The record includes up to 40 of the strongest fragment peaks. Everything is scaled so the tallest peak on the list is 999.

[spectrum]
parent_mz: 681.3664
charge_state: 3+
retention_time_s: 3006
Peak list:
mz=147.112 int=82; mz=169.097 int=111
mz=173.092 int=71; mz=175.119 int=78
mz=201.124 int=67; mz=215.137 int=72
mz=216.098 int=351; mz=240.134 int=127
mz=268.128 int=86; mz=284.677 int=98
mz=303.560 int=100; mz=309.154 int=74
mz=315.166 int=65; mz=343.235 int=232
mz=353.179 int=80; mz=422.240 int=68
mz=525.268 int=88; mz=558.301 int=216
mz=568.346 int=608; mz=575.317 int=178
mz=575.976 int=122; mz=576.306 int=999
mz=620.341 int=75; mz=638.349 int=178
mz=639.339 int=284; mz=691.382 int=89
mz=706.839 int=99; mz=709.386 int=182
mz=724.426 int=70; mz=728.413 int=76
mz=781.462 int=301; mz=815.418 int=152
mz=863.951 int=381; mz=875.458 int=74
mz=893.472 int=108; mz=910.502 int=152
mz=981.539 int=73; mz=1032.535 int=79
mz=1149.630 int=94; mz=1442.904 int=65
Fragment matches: y1 +K (147.11); y3 +PV (343.24); y6 +PGA (568.35); y6++ (284.68); y9 +GGV (781.46); y10 +E (910.50); y11 +A (981.54); y13 +PA (1149.63); y13++ (575.32); b6 (525.27); b7 +I (638.35); b8 +A (709.39); b10 +PS (893.47); b3-H2O (268.13); b7-H2O (620.34); b8-H2O (691.38); b10-H2O (875.46); internal AP (169.10); internal APA (240.13); internal PGAPV (422.24)
Peptide: PTSAPAIAPSPAAEGGVPGAPVK
P(correct): 0.99
Chemical formula: C91H148N24O29 | Monoisotopic mass: 2041.0844 Da | Intensity explained: 46% | Protein: Protein 4.1 (EPB41, Q9N179) | Location: 349-371

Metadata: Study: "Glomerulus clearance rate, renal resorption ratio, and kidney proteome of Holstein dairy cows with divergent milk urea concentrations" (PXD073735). The origin of the sample is Bos taurus. Sample details: strain: German Holstein; material: kidney cortex and medulla; medium: total mixed ration, 15% crude protein. Protease used: trypsin. Instrument | Q Exactive HF.